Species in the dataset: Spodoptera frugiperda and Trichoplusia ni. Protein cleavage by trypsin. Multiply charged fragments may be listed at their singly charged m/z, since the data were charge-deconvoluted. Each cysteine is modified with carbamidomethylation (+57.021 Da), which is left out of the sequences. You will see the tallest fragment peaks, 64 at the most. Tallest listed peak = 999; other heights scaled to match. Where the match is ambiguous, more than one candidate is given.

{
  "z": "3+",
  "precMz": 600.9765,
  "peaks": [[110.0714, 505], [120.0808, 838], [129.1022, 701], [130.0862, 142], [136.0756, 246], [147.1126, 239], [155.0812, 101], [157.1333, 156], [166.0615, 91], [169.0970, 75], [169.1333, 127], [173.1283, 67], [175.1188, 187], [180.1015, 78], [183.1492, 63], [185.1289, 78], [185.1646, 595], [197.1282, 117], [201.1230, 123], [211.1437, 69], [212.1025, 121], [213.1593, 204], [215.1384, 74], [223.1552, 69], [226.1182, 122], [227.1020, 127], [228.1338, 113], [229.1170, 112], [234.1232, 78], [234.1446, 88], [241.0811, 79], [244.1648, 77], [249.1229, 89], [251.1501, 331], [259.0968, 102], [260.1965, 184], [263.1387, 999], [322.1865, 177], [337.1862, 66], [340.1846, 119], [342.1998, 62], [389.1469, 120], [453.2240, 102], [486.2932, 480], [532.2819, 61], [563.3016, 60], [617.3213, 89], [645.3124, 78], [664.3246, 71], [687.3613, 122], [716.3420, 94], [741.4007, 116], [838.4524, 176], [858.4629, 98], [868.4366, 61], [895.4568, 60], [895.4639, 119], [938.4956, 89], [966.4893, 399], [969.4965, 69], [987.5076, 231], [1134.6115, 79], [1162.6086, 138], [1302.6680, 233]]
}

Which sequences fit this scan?
LHALAHDHAPVASFAPF, probability 99%

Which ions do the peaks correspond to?
110.0714: immonium H, 120.0808: immonium F, 223.1552: a2, 251.1501: b2, 263.1387: y2, 322.1865: b3, 617.3213: b12++, 895.4568: b8, 938.4956: a9, 966.4893: b9, 1134.6115: a11, 1162.6086: b11, 1302.6680: b13-H2O

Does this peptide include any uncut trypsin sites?
It has none.

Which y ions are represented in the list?
y2.

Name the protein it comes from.
Cleavage and polyadenylation specificity factor subunit 1 isoform X1 (LOC118279119, A0A9R0DVK3, Spodoptera frugiperda), residues 1041 to 1057.

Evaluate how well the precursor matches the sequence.
Computed m/z 600.9775, giving -1.7 ppm error.